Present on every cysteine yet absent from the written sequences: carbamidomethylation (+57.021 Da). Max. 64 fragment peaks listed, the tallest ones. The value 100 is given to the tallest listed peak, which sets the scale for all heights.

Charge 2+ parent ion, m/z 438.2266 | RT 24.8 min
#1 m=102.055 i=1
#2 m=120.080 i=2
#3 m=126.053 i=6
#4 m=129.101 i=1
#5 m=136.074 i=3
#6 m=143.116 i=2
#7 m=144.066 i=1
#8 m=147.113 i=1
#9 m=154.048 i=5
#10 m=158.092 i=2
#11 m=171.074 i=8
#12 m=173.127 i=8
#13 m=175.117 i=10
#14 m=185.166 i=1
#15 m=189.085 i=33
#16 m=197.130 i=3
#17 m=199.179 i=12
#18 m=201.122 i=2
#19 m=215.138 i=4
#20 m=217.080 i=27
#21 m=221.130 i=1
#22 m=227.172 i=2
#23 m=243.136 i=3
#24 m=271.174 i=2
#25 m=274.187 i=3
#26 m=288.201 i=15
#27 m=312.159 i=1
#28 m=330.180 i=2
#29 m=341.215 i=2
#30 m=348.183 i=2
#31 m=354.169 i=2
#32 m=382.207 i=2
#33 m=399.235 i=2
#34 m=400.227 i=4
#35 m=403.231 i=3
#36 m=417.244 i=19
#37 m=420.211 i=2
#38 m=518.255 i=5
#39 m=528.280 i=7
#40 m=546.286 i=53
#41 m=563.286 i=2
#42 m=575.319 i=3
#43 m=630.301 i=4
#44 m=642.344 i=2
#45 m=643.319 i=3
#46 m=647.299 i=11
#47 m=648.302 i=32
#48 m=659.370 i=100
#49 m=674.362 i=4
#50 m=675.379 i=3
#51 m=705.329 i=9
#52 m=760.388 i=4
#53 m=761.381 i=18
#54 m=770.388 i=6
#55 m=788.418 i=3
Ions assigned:
- imm E, 102.055
- y1-NH3, 158.092
- y1, 175.117
- a2, 189.085
- b2, 217.080
- y2-NH3, 271.174
- y2, 288.201
- b3-H2O, 312.159
- y3-H2O, 399.235
- y3, 417.244
- y4-H2O, 528.280
- y4, 546.286
- y5-NH3, 642.344
- y5, 659.370
- y6, 788.418
Candidates:
#1 SEIEELR, very high
Modified residues: none
Chemical formula: C36H62N10O15
Share of listed intensity explained: 59%
Backbone bonds with an ion: 6 of 6
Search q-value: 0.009
Observed mass: 874.439 Da
Order taken from the database: none

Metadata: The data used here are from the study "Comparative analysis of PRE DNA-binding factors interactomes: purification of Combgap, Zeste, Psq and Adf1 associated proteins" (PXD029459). Taxon: Drosophila melanogaster. Enzyme: trypsin. The measurements were made on Orbitrap Fusion Lumos.